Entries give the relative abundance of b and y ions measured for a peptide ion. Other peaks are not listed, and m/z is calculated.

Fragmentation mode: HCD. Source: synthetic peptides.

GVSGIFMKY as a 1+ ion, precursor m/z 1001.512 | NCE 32
mass=157.097, height=23 <b2>
mass=182.081, height=5 <y1>
mass=244.129, height=13 <b3>
mass=301.151, height=50 <b4>
mass=310.176, height=100 <y2>
mass=414.235, height=46 <b5>
mass=441.217, height=34 <y3>
mass=561.303, height=27 <b6>
mass=588.285, height=40 <y4>
mass=692.344, height=11 <b7>
mass=758.391, height=9 <y6>
mass=845.423, height=11 <y7>

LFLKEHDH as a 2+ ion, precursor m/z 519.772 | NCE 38
mass=156.077, height=100 <y1>
mass=261.160, height=12 <b2>
mass=271.104, height=11 <y2>
mass=389.696, height=3 <y6++>
mass=408.163, height=8 <y3>
mass=537.205, height=5 <y4>
mass=665.300, height=10 <y5>
mass=778.384, height=9 <y6>

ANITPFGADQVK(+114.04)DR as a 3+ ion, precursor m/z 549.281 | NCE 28
mass=175.119, height=4 <y1>
mass=186.087, height=29 <b2>
mass=290.146, height=2 <y2>
mass=299.171, height=8 <b3>
mass=400.219, height=9 <b4>
mass=437.723, height=1 <y6++>
mass=473.241, height=3 <y7++>
mass=501.752, height=2 <y8++>
mass=532.284, height=12 <y3>
mass=575.286, height=8 <y9++>
mass=623.812, height=100 <y10++>
mass=631.352, height=7 <y4>
mass=674.336, height=43 <y11++>
mass=701.362, height=1 <b7>
mass=730.878, height=4 <y12++>
mass=759.411, height=6 <y5>
mass=874.438, height=6 <y6>
mass=945.475, height=3 <y7>
mass=1002.496, height=13 <y8>
mass=1149.565, height=6 <y9>
mass=1246.617, height=3 <y10>

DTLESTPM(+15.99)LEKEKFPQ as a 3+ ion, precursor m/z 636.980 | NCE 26
mass=147.076, height=14 <y1>
mass=217.082, height=35 <b2>
mass=244.129, height=65 <y2>
mass=330.166, height=11 <b3>
mass=388.719, height=1 <y6++>
mass=391.198, height=9 <y3>
mass=459.209, height=8 <b4>
mass=519.293, height=2 <y4>
mass=631.303, height=16 <b11++>
mass=631.826, height=68 <y10++>
mass=648.335, height=3 <y5>
mass=682.350, height=22 <y11++>
mass=725.866, height=100 <y12++>
mass=776.430, height=5 <y6>
mass=790.387, height=95 <y13++>
mass=846.929, height=48 <y14++>
mass=905.473, height=2 <y7>
mass=1018.557, height=2 <y8>
mass=1262.645, height=3 <y10>

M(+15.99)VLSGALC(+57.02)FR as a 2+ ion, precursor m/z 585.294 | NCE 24
mass=175.119, height=4 <y1>
mass=247.111, height=59 <b2>
mass=322.187, height=3 <y2>
mass=360.195, height=53 <b3>
mass=447.227, height=10 <b4>
mass=462.242, height=2 <y8++>
mass=482.218, height=11 <y3>
mass=504.249, height=1 <b5>
mass=575.286, height=5 <b6>
mass=595.302, height=13 <y4>
mass=666.339, height=7 <y5>
mass=688.370, height=2 <b7>
mass=723.361, height=41 <y6>
mass=810.393, height=100 <y7>
mass=923.477, height=99 <y8>
mass=1022.545, height=4 <y9>

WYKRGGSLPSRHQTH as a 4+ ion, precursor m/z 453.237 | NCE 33
mass=156.077, height=86 <y1>
mass=257.124, height=13 <y2>
mass=288.147, height=2 <y7+++>
mass=350.150, height=1 <b2>
mass=383.191, height=2 <y6++>
mass=385.183, height=2 <y3>
mass=430.235, height=2 <b11+++>
mass=431.718, height=26 <y7++>
mass=444.901, height=7 <y12+++>
mass=474.756, height=2 <b8++>
mass=475.921, height=5 <b12+++>
mass=478.245, height=2 <b3>
mass=487.599, height=32 <y13+++>
mass=488.260, height=10 <y8++>
mass=518.608, height=3 <b13+++>
mass=522.242, height=3 <y4>
mass=541.954, height=100 <y14+++>
mass=552.290, height=3 <b14+++>
mass=560.286, height=9 <y10++>
mass=588.797, height=3 <y11++>
mass=644.849, height=4 <b11++>
mass=691.367, height=2 <b5>
mass=713.379, height=6 <b12++>
mass=748.389, height=2 <b6>
mass=765.375, height=2 <y6>
mass=862.428, height=5 <y7>